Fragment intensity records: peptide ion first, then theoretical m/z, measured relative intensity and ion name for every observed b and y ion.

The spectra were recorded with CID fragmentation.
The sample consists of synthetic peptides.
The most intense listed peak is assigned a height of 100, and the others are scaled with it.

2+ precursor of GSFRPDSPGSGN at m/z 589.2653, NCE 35
190.082 6 y2
277.114 4 y3
292.129 1 b3
330.659 1 b6(2+)
334.136 2 y4
422.701 2 b8(2+)
431.188 96 y5
443.704 1 y9(2+)
448.230 47 b4
451.212 2 b9(2+)
494.728 16 b10(2+)
517.239 6 y10(2+)
518.221 25 y6
523.239 49 b11(2+)
545.283 1 b5
560.755 1 y11(2+)
633.247 1 y7
660.310 28 b6
730.300 38 y8
747.342 100 b7
844.395 2 b8
886.401 7 y9
901.416 11 b9
988.448 26 b10
1033.470 1 y10
1045.470 20 b11

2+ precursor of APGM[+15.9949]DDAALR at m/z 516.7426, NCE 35
169.097 2 b2
175.119 3 y1
226.119 2 b3
273.156 1 y5(2+)
288.203 2 y2
359.240 3 y3
373.154 3 b4
404.187 1 y7(2+)
430.277 10 y4
432.698 5 y8(2+)
481.224 100 y9(2+)
488.181 4 b5
545.304 7 y5
603.208 6 b6
660.331 11 y6
674.245 1 b7
745.282 1 b8
807.367 3 y7
858.366 2 b9
864.388 20 y8
961.441 1 y9

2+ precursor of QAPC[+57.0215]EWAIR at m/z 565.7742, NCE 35
175.119 5 y1
200.103 5 b2
273.163 1 y4(2+)
288.203 8 y2
297.156 1 b3
359.240 13 y3
457.186 3 b4
466.226 100 y7(2+)
545.319 13 y4
586.229 1 b5
674.362 5 y5
772.308 1 b6
834.393 1 y6
843.345 1 b7
931.445 24 y7
956.429 2 b8
1002.483 1 y8

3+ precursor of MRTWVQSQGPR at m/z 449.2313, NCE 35
136.589 1 y2(2+)
144.578 1 b2(2+)
165.100 1 y3(2+)
175.119 3 y1
195.102 1 b3(2+)
229.130 5 y4(2+)
272.172 22 y2
272.646 22 y5(2+)
288.142 11 b4(2+)
288.149 11 b2
329.193 70 y3
336.675 43 y6(2+)
337.676 57 b5(2+)
386.209 9 y7(2+)
389.197 3 b3
401.705 92 b6(2+)
445.221 1 b7(2+)
457.252 42 y4
479.249 3 y8(2+)
509.250 46 b8(2+)
529.773 6 y9(2+)
537.761 12 b9(2+)
544.284 100 y5
575.276 22 b4
586.287 2 b10(2+)
607.823 19 y10(2+)
672.342 36 y6
674.344 42 b5
771.411 1 y7
802.403 14 b6
889.435 2 b7
957.490 1 y8

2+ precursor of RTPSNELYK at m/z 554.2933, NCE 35
258.156 4 b2
310.176 37 y2
333.676 1 y5(2+)
343.167 6 b6(2+)
355.209 1 b3
377.193 3 y6(2+)
399.709 3 b7(2+)
423.260 21 y3
425.719 1 y7(2+)
442.241 2 b4
476.243 3 y8(2+)
481.241 11 b8(2+)
556.284 1 b5
666.346 1 y5
685.326 61 b6
753.378 1 y6
798.410 100 b7
850.430 9 y7
951.478 7 y8
961.474 58 b8

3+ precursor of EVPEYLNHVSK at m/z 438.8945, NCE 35
147.113 1 y1
167.110 1 y3(2+)
229.118 6 b2
234.145 1 y2
235.640 1 y4(2+)
292.661 2 y5(2+)
326.171 1 b3
333.213 1 y3
349.203 14 y6(2+)
430.735 10 y7(2+)
455.214 1 b4
470.272 1 y4
495.256 10 y8(2+)
541.269 1 b9(2+)
543.783 100 y9(2+)
584.315 1 y5
584.785 1 b10(2+)
593.317 1 y10(2+)
618.277 1 b5
697.399 1 y6
731.361 1 b6
860.462 1 y7
982.463 1 b8
989.505 1 y8

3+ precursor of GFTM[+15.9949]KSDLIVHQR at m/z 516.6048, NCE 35
152.092 1 y2(2+)
175.119 4 y1
205.097 5 b2
220.622 16 y3(2+)
270.156 26 y4(2+)
291.141 1 b5(2+)
303.178 23 y2
306.145 4 b3
326.698 10 y5(2+)
334.657 1 b6(2+)
383.240 52 y6(2+)
392.171 2 b7(2+)
440.236 88 y3
448.713 42 b8(2+)
453.180 4 b4
484.270 26 y8(2+)
505.255 32 b9(2+)
539.305 100 y4
548.317 9 y9(2+)
554.789 3 b10(2+)
581.275 4 b5
621.835 20 y10(2+)
623.318 14 b11(2+)
652.389 19 y5
668.307 2 b6
672.359 58 y11(2+)
687.348 8 b12(2+)
765.473 9 y6
783.334 25 b7
880.500 1 y7
896.418 33 b8
967.532 1 y8
1009.502 16 b9
1095.627 1 y9
1108.571 3 b10

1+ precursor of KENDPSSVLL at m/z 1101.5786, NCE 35
344.254 1 y3
372.188 1 b3
431.286 1 y4
487.215 40 b4
518.318 1 y5
584.267 1 b5
615.371 83 y6
671.299 6 b6
730.398 2 y7
758.332 11 b7
844.441 2 y8
857.400 100 b8
970.484 97 b9
973.484 2 y9

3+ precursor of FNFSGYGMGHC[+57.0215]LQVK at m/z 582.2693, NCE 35
244.166 1 y4(2+)
246.181 1 y2
262.119 12 b2
324.181 1 y5(2+)
374.240 1 y3
392.710 1 y6(2+)
409.187 5 b3
421.221 1 y7(2+)
486.741 1 y8(2+)
487.324 1 y4
496.219 2 b4
515.252 7 y9(2+)
553.241 1 b5
596.784 2 y10(2+)
625.294 33 y11(2+)
647.354 1 y5
668.810 18 y12(2+)
686.284 1 b12(2+)
716.304 2 b6
742.345 100 y13(2+)
750.313 2 b13(2+)
773.325 1 b7
784.413 1 y6
799.366 13 y14(2+)
799.848 13 b14(2+)
841.435 1 y7
904.366 1 b8
961.387 1 b9
1029.497 1 y9
1249.582 1 y11

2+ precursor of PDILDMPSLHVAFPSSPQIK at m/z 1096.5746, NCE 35
326.171 3 b3
388.255 1 y3
439.255 5 b4
485.308 20 y4
537.303 2 y10(2+)
554.282 25 b5
560.279 1 b10(2+)
572.340 10 y5
645.332 1 b12(2+)
659.372 3 y6
662.375 1 y12(2+)
685.323 10 b6
705.891 3 y13(2+)
754.417 10 y14(2+)
756.425 91 y7
767.392 3 b14(2+)
782.375 2 b7
810.908 3 b15(2+)
819.937 35 y15(2+)
854.424 1 b16(2+)
869.407 3 b8
877.451 7 y16(2+)
902.951 1 b17(2+)
903.493 36 y8
966.980 6 b18(2+)
974.531 52 y9
982.491 13 b9
990.535 58 y18(2+)
1023.522 15 b19(2+)
1048.048 2 y19(2+)
1073.599 34 y10
1119.550 21 b10
1210.658 39 y11
1218.619 34 b11
1289.656 40 b12
1323.742 7 y12
1410.774 6 y13
1436.724 97 b13
1507.827 100 y14
1533.777 2 b14
1620.809 5 b15
1638.867 34 y15
1707.841 11 b16
1753.894 8 y16
1804.894 1 b17
1866.978 1 y17
1932.952 1 b18

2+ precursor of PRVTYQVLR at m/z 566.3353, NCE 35
175.119 27 y1
254.161 23 b2
258.169 7 y4(2+)
288.203 9 y2
309.174 2 b5(2+)
353.230 5 b3
373.203 16 b6(2+)
387.271 9 y3
390.224 6 y6(2+)
422.737 9 b7(2+)
439.758 5 y7(2+)
454.277 6 b4
479.279 14 b8(2+)
515.330 31 y4
517.809 38 y8(2+)
617.341 16 b5
678.393 22 y5
745.399 35 b6
779.441 47 y6
844.468 46 b7
878.509 100 y7
957.552 80 b8
1034.611 2 y8

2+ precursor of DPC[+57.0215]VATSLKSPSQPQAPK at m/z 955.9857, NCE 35
315.203 2 y3
373.118 3 b3
443.261 1 y4
470.248 1 y9(2+)
472.186 3 b4
530.261 1 b10(2+)
534.296 1 y10(2+)
540.314 21 y5
543.223 6 b5
622.303 1 b12(2+)
634.354 1 y12(2+)
644.271 5 b6
668.373 1 y6
684.878 1 y13(2+)
686.332 1 b13(2+)
720.396 4 y14(2+)
731.303 3 b7
755.405 2 y7
769.930 5 y15(2+)
834.406 6 b16(2+)
844.387 10 b8
849.946 11 y16(2+)
852.457 32 y8
882.933 2 b17(2+)
898.472 100 y17(2+)
939.489 43 y9
972.482 2 b9
1059.514 12 b10
1067.584 25 y10
1156.567 1 b11
1180.668 10 y11
1243.599 1 b12
1267.700 11 y12
1368.748 9 y13
1371.657 10 b13
1439.785 10 y14
1468.710 1 b14
1538.854 1 y15
1596.769 1 b15
1667.806 5 b16
1698.884 1 y16
1764.859 1 b17

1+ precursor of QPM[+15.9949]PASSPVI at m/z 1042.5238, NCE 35
328.223 8 y3
373.154 2 b3
415.255 15 y4
470.207 1 b4
502.287 6 y5
541.244 6 b5
573.324 2 y6
628.276 8 b6
670.377 100 y7
715.308 32 b7
812.361 6 b8
817.412 47 y8
911.429 25 b9
914.465 10 y9

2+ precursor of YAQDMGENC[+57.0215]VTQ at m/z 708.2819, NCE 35
235.108 2 b2
248.124 26 y2
347.193 3 y3
363.166 12 b3
478.193 21 b4
507.223 16 y4
609.234 80 b5
621.266 42 y5
666.255 12 b6
750.309 8 y6
795.298 44 b7
807.330 100 y7
909.341 15 b8
938.371 31 y8
1053.398 30 y9
1069.371 11 b9
1168.440 100 b10
1252.493 6 y11
1269.487 62 b11